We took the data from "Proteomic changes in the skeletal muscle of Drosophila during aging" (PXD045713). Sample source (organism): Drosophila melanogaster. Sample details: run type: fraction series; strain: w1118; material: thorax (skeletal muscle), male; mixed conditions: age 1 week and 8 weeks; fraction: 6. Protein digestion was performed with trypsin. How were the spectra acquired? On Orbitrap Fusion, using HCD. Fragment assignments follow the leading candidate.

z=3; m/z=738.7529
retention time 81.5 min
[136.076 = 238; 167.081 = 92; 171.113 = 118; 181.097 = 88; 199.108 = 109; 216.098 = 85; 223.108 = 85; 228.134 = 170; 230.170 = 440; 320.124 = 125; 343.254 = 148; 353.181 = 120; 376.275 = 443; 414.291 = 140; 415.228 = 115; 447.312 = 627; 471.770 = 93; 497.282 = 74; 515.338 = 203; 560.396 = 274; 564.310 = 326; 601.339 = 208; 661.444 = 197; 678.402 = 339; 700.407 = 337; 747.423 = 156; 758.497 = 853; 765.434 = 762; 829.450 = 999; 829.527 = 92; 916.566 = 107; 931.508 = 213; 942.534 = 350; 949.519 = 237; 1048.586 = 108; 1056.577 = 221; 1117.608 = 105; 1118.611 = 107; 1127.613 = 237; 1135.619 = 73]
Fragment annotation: 136.08 -> imm Y | 171.11 -> internal-PT-CO | 181.10 -> internal-PT-H2O | 199.11 -> internal-PT | 230.17 -> cleaved tag | 343.25 -> b1 | 376.28 -> y1 | 414.29 -> b2 | 447.31 -> y2 | 515.34 -> b3 | 560.40 -> y3 | 661.44 -> y4 | 678.40 -> b4 | 747.42 -> b5-H2O | 758.50 -> y5 | 765.43 -> b5 | 829.53 -> y6 | 916.57 -> y7 | 931.51 -> b7-H2O | 949.52 -> b7 | 1048.59 -> b8 | 1117.61 -> b9-H2O | 1118.61 -> b9-H2O M+1 | 1135.62 -> b9
Sequence: [+229.1629]-IATYSPSVSYSAPTIAK[+229.1629]
ID confidence: very high, 99%
PTMs: a TMT 6/10/11-plex tag on the N-terminus and a TMT 6/10/11-plex tag on K17; Chemical formula: C96[13C]8H166N20[15N]2O30; Precursor error: +0.9 ppm; Share of listed intensity explained: 63%; Source protein: Cuticular protein 76Bd, isoform C (Cpr76Bd, M9PFX4); Measured neutral mass: 2213.237 Da